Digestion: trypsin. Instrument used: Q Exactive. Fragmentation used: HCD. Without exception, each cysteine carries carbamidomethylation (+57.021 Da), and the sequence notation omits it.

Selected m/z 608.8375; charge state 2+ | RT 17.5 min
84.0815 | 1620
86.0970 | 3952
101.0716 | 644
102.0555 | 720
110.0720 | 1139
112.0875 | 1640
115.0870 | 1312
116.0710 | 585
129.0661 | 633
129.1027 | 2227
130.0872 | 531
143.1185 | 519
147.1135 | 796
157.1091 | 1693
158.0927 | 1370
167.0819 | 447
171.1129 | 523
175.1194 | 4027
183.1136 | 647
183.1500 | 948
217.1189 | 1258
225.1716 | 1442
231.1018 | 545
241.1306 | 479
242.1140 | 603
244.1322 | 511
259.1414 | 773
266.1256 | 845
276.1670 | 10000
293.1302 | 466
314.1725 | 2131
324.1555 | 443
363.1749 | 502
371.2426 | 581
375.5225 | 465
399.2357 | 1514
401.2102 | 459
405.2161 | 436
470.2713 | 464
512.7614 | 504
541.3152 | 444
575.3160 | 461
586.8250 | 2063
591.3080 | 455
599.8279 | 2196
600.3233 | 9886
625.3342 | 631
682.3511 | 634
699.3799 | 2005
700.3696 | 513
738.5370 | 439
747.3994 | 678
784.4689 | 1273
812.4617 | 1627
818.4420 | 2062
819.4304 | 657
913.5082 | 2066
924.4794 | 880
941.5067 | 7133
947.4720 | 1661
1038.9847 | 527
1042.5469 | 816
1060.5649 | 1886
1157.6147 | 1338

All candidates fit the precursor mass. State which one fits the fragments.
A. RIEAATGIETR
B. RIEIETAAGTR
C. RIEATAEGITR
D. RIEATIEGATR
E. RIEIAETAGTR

Answer: A
The number of matched b and y ions is 15 for A, 8 for B, 11 for C, 10 for D and 8 for E.

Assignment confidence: confident
Peak assignments: 175.1194 y1, 276.1670 y2, 405.2161 y3, 575.3160 y5, 747.3994 y7, 818.4420 y8, 947.4720 y9, 1060.5649 y10, 399.2357 b3, 470.2713 b4, 541.3152 b5, 699.3799 b7, 812.4617 b8, 941.5067 b9, 1042.5469 b10, 157.1091 y1-H2O, 158.0927 y1-NH3, 259.1414 y2-NH3, 401.2102 y8-NH3++, 625.3342 b6-NH3, 682.3511 b7-NH3, 924.4794 b9-NH3, 371.2426 a3, 784.4689 a8, 913.5082 a9, 599.8279 parent-H2O++, 600.3233 parent-NH3++, 143.1185 int(GI-CO), 171.1129 int(GI), 314.1725 int(IEA), 86.0970 immonium L/I, 102.0555 immonium E, 112.0875 immonium R-NH3